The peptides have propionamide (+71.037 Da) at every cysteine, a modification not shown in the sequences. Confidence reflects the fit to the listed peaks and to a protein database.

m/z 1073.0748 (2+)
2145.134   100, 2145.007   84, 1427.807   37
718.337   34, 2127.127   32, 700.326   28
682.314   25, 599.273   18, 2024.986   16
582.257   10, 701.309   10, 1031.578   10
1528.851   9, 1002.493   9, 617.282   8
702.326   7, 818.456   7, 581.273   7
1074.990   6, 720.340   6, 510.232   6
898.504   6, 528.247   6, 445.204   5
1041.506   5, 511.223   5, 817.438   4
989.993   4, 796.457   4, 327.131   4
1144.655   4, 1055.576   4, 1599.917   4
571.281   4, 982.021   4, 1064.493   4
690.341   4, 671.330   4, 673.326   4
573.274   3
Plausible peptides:
- ANSATTATPSVLTIQSSATPVK | fairly confident, 90%
Modified residues: none
Calculated monoisotopic mass: 2144.1325 Da
Precursor error: +1.2 ppm
Bonds covered: 7 of 21
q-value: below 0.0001
Source protein: BMP-2-inducible protein kinase (BMP2K, Q9NSY1)
Location: 376-397
Taxon: Homo sapiens
Observed mass: 2144.135 Da
Order not shown by the fragments: A1-T5, P9-V11, T13-I14, Q15-K22
Ions assigned: b4-NH3 at 327.131 | b5 at 445.204 | b6-H2O at 528.247 | b7-H2O at 599.273 | b7 at 617.282 | a8 at 690.341 | b8-H2O at 700.326 | b8-NH3 at 701.309 | b8 at 718.337 | y8 at 817.438 | y10 at 1031.578 | y11 at 1144.655 | y14 at 1427.807 | y15 at 1528.851 | y16 at 1599.917 | prec at 2145.134

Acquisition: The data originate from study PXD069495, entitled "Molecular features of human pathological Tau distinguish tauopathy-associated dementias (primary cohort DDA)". The sample originates from Homo sapiens. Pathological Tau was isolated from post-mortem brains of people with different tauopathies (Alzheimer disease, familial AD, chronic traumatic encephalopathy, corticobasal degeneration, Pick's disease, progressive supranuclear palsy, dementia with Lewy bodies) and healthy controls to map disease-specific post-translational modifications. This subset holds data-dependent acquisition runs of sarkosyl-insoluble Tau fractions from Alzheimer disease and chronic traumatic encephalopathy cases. Recorded for this sample: material: cerebral cortex; clinical group: chronic traumatic encephalopathy; extract: sarkosyl-insoluble fraction. Proteolysis: trypsin. The mass spectrometer used for acquisition was timsTOF Pro.